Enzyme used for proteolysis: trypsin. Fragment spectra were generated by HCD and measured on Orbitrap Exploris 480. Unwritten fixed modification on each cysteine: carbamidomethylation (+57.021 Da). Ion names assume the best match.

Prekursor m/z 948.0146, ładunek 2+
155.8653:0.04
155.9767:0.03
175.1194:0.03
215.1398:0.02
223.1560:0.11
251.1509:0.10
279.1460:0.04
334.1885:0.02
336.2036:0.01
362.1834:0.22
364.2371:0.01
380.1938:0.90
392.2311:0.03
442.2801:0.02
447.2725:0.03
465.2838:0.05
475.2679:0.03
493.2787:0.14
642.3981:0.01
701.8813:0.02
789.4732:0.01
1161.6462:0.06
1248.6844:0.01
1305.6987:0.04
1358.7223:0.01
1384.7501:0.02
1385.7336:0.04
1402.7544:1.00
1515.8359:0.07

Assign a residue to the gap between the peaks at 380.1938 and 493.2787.
Observed difference: 113.0849. Matching residue: leucine or isoleucine (L/I). Residue mass: 113.0841.

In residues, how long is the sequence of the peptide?
Its length is 17 residues.

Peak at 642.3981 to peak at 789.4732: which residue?
A residue mass of 147.0684, that of phenylalanine (F), matches the observed gap of 147.0751.

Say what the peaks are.
175.1194: y1 +R, 442.2801: y4 +GPL, 642.3981: y6 +TV, 789.4732: y7 +F, 1161.6462: y10 +PFQ, 1248.6844: y11 +S, 1305.6987: y12 +G, 1402.7544: y13 +P, 701.8813: y13²⁺, 1515.8359: y14 +I, 380.1938: b3 +EIH, 493.2787: b4 +I, 1384.7501: y13-H2O, 1385.7336: y13-NH3, 362.1834: b3-H2O, 475.2679: b4-H2O, 215.1398: a2, 465.2838: a4, 223.1560: int IH-CO, 251.1509: int IH, 364.2371: int IHI

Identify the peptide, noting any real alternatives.
EIHIPGSPFQFTVGPLR (0.99)

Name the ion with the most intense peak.
At m/z 1402.7544 the ion is y13, which denotes the last 13 residues (PGSPFQFTVGPLR), charge 1+.

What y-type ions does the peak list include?
y1, y4, y6, y7, y10, y11, y12, y13 and y14.

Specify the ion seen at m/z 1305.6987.
Ion y12 is the peak at m/z 1305.6987: the last 12 residues (GSPFQFTVGPLR), charge 1+.

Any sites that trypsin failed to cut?
Count: 0.